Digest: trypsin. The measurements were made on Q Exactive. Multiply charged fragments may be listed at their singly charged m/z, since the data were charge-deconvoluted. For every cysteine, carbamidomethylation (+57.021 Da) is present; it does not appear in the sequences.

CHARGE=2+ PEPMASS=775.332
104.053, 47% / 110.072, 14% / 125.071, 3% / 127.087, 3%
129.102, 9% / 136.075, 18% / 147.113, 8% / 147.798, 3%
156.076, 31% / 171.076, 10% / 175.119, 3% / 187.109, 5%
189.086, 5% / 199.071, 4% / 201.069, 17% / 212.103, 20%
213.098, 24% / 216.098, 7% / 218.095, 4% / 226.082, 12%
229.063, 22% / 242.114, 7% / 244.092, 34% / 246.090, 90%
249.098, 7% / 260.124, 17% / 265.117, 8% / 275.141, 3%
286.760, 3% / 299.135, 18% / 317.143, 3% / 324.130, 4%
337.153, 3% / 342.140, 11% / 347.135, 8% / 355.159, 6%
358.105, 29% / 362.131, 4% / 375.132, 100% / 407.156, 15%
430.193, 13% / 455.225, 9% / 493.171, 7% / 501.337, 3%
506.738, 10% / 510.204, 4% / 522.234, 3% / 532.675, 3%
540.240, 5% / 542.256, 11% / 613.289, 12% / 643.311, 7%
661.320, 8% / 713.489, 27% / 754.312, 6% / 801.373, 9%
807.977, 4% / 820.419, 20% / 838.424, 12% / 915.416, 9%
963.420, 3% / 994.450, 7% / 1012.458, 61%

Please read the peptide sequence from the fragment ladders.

Precursor m/z 775.332 at 2+ works out to 1548.649 Da neutral mass.

The y-ion series, read from the C-terminus, with a start of 19.018 (water plus a proton):
y1 156.076: +137.058 = H
y2 213.098: +57.022 = G
y3 342.140: +129.042 = E
y4 455.225: +113.085 = L/I
y5 542.256: +87.031 = S
y6 613.289: +71.033 = A
y8 801.373: +188.084 = a mass that would fit S + T
y9 915.416: +114.043 = N
y10 1012.458: +97.042 = P
Subtracting the last y ion from MH+: 537.20 = residues not identified by this step

With a proton (1.007) as the starting point, the b ladder from the N-terminus reads:
b2 246.090: +245.083 = a mass that would fit M + N
b3 375.132: +129.042 = E

Across the two ladders, b 375.132 to the complement of y 1012.458: 163.07 = Y

These singly charged ions give only part of the sequence: (245.083 Da)EYPN(188.084 Da)ASLEGH. Any L could be I.

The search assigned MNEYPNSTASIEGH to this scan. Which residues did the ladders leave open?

Gap 245.083 -> MN (245.083)
Gap 188.084 -> ST (188.080)
Whole peptide: calculated 1548.651 Da, measured 1548.649.

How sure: near certain
Matched peaks: Imm-M (104.053), Imm-H (110.072), Imm-Y (136.075), y1+ (156.076), int ST-H2O (171.076), int ST (189.086), int PN (212.103), y2+ (213.098), int NE-CO (216.098), a2+ (218.095), int NE-H2O (226.082), b2-NH3+ (229.063), int STA-H2O (242.114), int NE (244.092), b2+ (246.090), int STA (260.124), int PNS (299.135), y3-H2O+ (324.130), y3+ (342.140), a3+ (347.135), b3-NH3+ (358.105), b3+ (375.132), int NEY (407.156), y4+ (455.225), y10++ (506.738), y5+ (542.256), y6+ (613.289), y8+ (801.373), y9+ (915.416), y10-H2O+ (994.450), y10+ (1012.458)